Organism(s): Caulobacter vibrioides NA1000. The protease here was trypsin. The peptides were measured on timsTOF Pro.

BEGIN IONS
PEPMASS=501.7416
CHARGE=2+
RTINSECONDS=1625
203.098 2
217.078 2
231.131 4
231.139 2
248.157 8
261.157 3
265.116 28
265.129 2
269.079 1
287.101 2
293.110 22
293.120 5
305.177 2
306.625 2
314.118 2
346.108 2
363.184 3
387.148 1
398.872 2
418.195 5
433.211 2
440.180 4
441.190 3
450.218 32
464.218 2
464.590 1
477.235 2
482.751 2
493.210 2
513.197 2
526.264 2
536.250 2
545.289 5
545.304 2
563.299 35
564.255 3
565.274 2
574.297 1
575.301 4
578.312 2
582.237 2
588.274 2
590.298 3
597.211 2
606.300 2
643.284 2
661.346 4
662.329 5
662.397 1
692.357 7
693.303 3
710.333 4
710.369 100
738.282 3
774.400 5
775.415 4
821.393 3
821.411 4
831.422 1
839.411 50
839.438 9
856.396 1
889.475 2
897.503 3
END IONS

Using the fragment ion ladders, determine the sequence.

The precursor at m/z 501.7416 with charge 2+ has a neutral mass of 1001.469 Da.

From the C-terminus, the y series, with water plus one proton (19.018) as its origin:
y2 248.157: +229.139 = possibly K + T (order not shown)
y3 363.184: +115.027 = D
y4 450.218: +87.034 = S
y5 563.299: +113.081 = L/I
y6 710.369: +147.070 = F
y7 839.411: +129.042 = E
Whole peptide (MH+) minus the last y ion: 163.06 = Y

The b ladder begins at 1.007 (a proton) and is read from the N-terminus:
b2 293.110: +292.103 = possibly E + Y (order not shown)
b3 440.180: +147.070 = F

Sequence with mass gaps: YEFLSD<gap 229.139>. Any L could be I.

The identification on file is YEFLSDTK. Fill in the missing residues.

- TK: calculated 229.143, observed 229.139
Whole peptide: calculated 1001.471 Da, measured 1001.469.

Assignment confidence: firm, 99%
Ions assigned:
- 231.13: y2-NH3
- 248.16: y2
- 261.16: int. FL
- 265.12: a2
- 293.11: b2
- 363.18: y3
- 440.18: b3
- 450.22: y4
- 477.24: int. EFLS
- 545.29: y5-H2O
- 563.30: y5
- 692.36: y6-H2O
- 710.37: y6
- 821.41: y7-H2O
- 839.41: y7